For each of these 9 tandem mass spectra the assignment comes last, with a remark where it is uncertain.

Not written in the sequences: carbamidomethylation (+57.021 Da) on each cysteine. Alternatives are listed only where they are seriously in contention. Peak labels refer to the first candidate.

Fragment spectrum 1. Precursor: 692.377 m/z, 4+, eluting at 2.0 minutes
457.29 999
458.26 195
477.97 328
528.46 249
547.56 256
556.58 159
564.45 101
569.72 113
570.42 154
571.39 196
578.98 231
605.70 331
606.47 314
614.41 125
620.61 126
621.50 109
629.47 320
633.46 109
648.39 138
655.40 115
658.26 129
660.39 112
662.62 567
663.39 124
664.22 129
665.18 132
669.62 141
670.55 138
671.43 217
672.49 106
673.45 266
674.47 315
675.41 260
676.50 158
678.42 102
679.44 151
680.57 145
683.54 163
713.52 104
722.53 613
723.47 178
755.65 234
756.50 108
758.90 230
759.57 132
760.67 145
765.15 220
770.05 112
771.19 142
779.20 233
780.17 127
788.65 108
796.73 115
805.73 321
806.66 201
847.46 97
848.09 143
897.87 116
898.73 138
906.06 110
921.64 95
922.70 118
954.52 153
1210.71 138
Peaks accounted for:
* 457.29 = y_4
* 570.42 = y_5 +L
* 671.43 = y_6 +T
* 954.52 = y_8 +PW
* 477.97 = y_8^2
* 629.47 = y_11^2 +TTT
* 722.53 = y_12^2 +W
* 779.20 = y_13^2 +I
* 571.39 = b_6
* 658.26 = b_7 +S
* 1210.71 = b_13
* 605.70 = b_13^2
* 662.62 = b_14^2 +I
* 755.65 = b_15^2 +W
* 805.73 = b_16^2 +T
* 458.26 = y_4 iso1
* 672.49 = y_6 iso1
Best candidate: FGLPGVSGPVSLVIWTTTPWTLPANR, probability 90%
Modified residues: none
Stretches of unproven order: F1-V6, G8-V13, P19-W20, P23-R26

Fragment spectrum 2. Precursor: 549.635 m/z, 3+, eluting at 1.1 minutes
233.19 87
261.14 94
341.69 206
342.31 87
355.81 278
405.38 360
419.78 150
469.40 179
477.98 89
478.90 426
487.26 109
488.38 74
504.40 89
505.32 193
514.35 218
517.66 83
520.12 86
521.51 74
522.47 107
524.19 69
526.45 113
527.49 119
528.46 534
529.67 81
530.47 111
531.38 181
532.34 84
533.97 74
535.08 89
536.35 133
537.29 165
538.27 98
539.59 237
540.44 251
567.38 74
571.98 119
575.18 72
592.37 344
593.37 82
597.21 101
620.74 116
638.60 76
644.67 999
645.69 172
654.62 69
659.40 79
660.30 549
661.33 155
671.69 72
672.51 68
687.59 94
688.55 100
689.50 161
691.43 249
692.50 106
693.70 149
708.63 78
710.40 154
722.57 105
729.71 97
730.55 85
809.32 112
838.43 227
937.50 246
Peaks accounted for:
* 505.32 = y_5
* 592.37 = y_6 +S
* 691.43 = y_7 +V
* 838.43 = y_8 +M(ox)
* 419.78 = y_8^2
* 937.50 = y_9 +V
* 469.40 = y_9^2
* 567.38 = y_11^2 +PV
* 689.50 = y_13^2 +PM(ox)
* 514.35 = b_4
* 710.40 = b_6 +PV
* 355.81 = b_6^2
* 405.38 = b_7^2 +V
* 478.90 = b_8^2 +M(ox)
* 528.46 = b_9^2 +V
* 571.98 = b_10^2 +S
* 722.57 = b_13^2 +SLT
* 487.26 = y_5-H2O
* 692.50 = y_7 iso1
Best candidate: LRPM(ox)PVVM(ox)VSSLTGK, probability 99%
Modified residues: oxidation on M4 and oxidation on M8
Stretches of unproven order: L1-R2, P3-M4, P5-V6, S11-T13, G14-K15

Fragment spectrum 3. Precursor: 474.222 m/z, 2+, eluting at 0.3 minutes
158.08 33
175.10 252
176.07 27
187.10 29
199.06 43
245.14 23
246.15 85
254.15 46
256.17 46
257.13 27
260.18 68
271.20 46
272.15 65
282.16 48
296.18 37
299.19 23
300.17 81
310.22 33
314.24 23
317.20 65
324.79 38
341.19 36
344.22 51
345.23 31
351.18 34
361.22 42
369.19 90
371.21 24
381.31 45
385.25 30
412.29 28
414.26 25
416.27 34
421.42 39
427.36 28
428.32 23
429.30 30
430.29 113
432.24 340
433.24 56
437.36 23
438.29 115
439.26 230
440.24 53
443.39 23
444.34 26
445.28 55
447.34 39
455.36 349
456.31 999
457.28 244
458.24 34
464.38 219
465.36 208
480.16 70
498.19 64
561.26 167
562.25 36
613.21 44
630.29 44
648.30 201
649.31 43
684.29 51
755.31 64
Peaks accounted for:
* 175.10 = y_1 +R
* 246.15 = y_2 +A
* 317.20 = y_3 +A
* 432.24 = y_4 +D
* 561.26 = y_5 +E
* 648.30 = y_6 +S
* 187.10 = b_2 +EG
* 300.17 = b_3 +L
* 158.08 = y_1-NH3
* 299.19 = y_3-H2O
* 414.26 = y_4-H2O
* 630.29 = y_6-H2O
* 282.16 = b_3-H2O
* 369.19 = b_4-H2O
* 498.19 = b_5-H2O
* 613.21 = b_6-H2O
* 684.29 = b_7-H2O
* 755.31 = b_8-H2O
* 272.15 = a_3
* 433.24 = y_4 iso1
* 562.25 = y_5 iso1
* 649.31 = y_6 iso1
Best candidate: EGLSEDAAR, probability 99%
Modified residues: none
Stretches of unproven order: E1-G2

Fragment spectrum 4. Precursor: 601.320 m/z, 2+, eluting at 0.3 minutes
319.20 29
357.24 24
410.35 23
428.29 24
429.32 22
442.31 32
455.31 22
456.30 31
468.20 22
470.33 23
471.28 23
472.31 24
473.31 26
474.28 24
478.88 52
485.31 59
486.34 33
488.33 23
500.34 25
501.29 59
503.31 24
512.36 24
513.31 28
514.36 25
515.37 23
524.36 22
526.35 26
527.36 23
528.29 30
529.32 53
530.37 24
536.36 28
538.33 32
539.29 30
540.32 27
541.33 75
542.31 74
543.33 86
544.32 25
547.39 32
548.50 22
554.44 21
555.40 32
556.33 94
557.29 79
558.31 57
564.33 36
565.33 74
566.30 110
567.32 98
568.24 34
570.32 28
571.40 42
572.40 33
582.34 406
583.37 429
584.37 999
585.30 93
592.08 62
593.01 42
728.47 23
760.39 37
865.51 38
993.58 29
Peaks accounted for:
* 442.31 = y_4
* 513.31 = y_5 +A
* 728.47 = y_7 +SQ
* 865.51 = y_8 +H
* 993.58 = y_9 +Q
* 760.39 = b_7
* 319.20 = b_3-H2O
* 456.30 = b_4-H2O
* 543.33 = b_5-H2O
Best candidate: HAQHSQAPVVK, probability 90%
Modified residues: none
Stretches of unproven order: H1-A2, S5-Q6, P8-K11

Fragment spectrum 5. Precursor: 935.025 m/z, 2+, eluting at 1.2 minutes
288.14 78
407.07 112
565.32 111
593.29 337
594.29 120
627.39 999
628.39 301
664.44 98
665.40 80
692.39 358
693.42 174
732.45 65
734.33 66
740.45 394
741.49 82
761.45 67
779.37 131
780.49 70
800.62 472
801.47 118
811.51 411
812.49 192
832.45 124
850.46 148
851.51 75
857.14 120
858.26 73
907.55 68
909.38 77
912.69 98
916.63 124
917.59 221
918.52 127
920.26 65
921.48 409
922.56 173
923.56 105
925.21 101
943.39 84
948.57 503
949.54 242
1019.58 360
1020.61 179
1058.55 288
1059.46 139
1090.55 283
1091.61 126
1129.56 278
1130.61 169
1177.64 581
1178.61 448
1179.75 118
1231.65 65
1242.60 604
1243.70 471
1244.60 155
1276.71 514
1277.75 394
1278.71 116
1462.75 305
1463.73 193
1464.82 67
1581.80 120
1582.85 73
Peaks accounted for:
* 288.14 = y_2 +IR
* 627.39 = y_5 +PIE
* 740.45 = y_6 +L
* 811.51 = y_7 +A
* 948.57 = y_8 +H
* 1019.58 = y_9 +A
* 1090.55 = y_10 +A
* 1177.64 = y_11 +S
* 1276.71 = y_12 +V
* 1462.75 = y_13 +W
* 800.62 = y_14^2 +H
* 857.14 = y_15^2 +I
* 593.29 = b_5
* 692.39 = b_6 +V
* 779.37 = b_7 +S
* 850.46 = b_8 +A
* 921.48 = b_9 +A
* 1058.55 = b_10 +H
* 1129.56 = b_11 +A
* 1242.60 = b_12 +L
* 1581.80 = b_15 +PIE
* 761.45 = b_7-H2O
* 832.45 = b_8-H2O
* 565.32 = a_5
* 664.44 = a_6
* 594.29 = b_5 iso1
* 628.39 = y_5 iso1
* 693.42 = b_6 iso1
* 741.49 = y_6 iso1
* 780.49 = b_7 iso1
* 812.49 = y_7 iso1
* 851.51 = b_8 iso1
* 922.56 = b_9 iso1
* 949.54 = y_8 iso1
* 1020.61 = y_9 iso1
* 1059.46 = b_10 iso1
* 1091.61 = y_10 iso1
* 1130.61 = b_11 iso1
* 1178.61 = y_11 iso1
* 1243.70 = b_12 iso1
* 1277.75 = y_12 iso1
* 1463.73 = y_13 iso1
Best candidate: GVIHWVSAAHALPIEIR, probability 99%
Modified residues: none
Stretches of unproven order: G1-V2, P13-E15, I16-R17

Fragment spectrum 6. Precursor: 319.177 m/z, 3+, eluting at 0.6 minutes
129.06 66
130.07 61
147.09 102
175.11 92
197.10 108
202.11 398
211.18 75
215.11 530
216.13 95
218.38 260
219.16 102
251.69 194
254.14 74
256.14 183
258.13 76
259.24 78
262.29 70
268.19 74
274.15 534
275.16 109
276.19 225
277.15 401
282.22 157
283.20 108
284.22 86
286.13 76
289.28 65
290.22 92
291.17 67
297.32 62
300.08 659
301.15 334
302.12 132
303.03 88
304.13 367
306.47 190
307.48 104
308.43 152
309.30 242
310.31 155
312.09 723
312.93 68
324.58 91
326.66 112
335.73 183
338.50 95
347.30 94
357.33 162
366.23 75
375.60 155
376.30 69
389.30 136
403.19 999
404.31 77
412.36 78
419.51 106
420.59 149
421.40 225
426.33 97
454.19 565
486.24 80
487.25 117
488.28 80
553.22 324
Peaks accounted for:
* 175.11 = y_1 +R
* 304.13 = y_2 +E
* 403.19 = y_3 +V
* 202.11 = y_3^2
* 251.69 = y_4^2 +V
* 335.73 = y_6^2 +PA
* 454.19 = b_5
* 553.22 = b_6 +V
* 277.15 = b_6^2
* 258.13 = a_3
* 326.66 = b_7^2 or y_6-H2O^2
* 404.31 = y_3 iso1
Best candidate: DGIPAVVER, probability 98%
Modified residues: none
Stretches of unproven order: D1-I3, P4-A5

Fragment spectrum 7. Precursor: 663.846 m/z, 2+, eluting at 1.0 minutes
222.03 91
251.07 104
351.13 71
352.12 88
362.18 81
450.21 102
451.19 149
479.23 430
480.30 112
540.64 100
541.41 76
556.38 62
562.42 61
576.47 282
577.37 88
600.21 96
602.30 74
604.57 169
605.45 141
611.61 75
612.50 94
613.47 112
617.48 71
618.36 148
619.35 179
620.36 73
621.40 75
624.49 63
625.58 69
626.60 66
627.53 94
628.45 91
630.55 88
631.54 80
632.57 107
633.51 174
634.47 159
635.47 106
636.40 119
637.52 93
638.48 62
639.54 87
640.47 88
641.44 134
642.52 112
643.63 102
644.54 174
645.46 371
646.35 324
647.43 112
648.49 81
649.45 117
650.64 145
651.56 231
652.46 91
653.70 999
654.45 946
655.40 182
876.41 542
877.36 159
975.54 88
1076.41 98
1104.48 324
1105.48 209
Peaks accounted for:
* 576.47 = y_5
* 975.54 = y_8 +KDR
* 1076.41 = y_9 +T
* 251.07 = b_2 +LH
* 352.12 = b_3 +T
* 479.23 = y_8-H2O^2
* 654.45 = precursor-H2O^2
Best candidate: LHTKDRTDGQR, probability 45%

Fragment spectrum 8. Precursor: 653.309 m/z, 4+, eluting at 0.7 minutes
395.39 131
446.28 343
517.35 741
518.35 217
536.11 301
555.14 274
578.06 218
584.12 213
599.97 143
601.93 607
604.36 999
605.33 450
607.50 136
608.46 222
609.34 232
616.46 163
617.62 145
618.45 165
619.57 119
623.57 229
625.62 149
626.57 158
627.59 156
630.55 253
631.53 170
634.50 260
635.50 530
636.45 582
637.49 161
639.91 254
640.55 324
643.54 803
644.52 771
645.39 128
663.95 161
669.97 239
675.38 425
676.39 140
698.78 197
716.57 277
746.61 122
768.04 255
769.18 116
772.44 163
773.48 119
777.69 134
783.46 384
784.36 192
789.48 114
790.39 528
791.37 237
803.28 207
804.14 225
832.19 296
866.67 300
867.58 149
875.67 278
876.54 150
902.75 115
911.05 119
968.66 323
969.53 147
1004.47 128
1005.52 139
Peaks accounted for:
* 446.28 = y_4
* 517.35 = y_5 +A
* 604.36 = y_6 +S
* 675.38 = y_7 +A
* 790.39 = y_8 +D
* 1005.52 = y_11 +GSA
* 639.91 = b_11^2
* 768.04 = b_13^2 +QQ
* 832.19 = b_15^2 +AG
* 875.67 = b_16^2 +S
* 911.05 = b_17^2 +A
* 968.66 = b_18^2 +D
* 772.44 = y_8-H2O
* 518.35 = y_5 iso1
* 605.33 = y_6 iso1
* 676.39 = y_7 iso1
* 791.37 = y_8 iso1
Best candidate: LMEIAQQQHAQQQAGSADASANNAK, probability 99%
Modified residues: none
Stretches of unproven order: L1-Q11, N22-K25

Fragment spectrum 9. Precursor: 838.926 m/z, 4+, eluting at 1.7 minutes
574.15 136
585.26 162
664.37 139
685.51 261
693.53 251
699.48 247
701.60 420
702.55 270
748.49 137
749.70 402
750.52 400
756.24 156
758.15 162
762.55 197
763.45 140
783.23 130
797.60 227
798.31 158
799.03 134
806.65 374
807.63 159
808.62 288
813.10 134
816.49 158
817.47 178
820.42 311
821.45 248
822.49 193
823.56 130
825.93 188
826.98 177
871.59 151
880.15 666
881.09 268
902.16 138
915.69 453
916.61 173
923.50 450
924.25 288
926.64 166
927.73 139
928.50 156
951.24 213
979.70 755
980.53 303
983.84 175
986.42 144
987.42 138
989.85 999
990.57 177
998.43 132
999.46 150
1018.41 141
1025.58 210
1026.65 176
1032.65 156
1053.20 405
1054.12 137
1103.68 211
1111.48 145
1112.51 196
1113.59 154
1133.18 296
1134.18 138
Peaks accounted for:
* 806.65 = y_14^2
* 880.15 = y_15^2 +F
* 915.69 = y_16^2 +A
* 951.24 = y_17^2 +A
* 979.70 = y_18^2 +G
* 1053.20 = y_19^2 +F
* 1133.18 = y_20^2 +C
* 923.50 = y_25^3
* 989.85 = y_27^3 +PT
* 585.26 = b_6
* 762.55 = b_15^2
* 1103.68 = b_21^2
* 664.37 = b_7-H2O
* 999.46 = b_10-H2O
Best candidate: GVTEPTPTFSACFGAAFLTLHPTQYAEVLVK, probability 99%
Modified residues: only the fixed ones
Stretches of unproven order: G1-E4, P5-T6, P7-A11, L18-H21, P22-K31

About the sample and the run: Enzymatic digestion was performed using trypsin. The spectra were recorded on LTQ Orbitrap Velos. Fragment masses are of low resolution, good to about 0.5 m/z.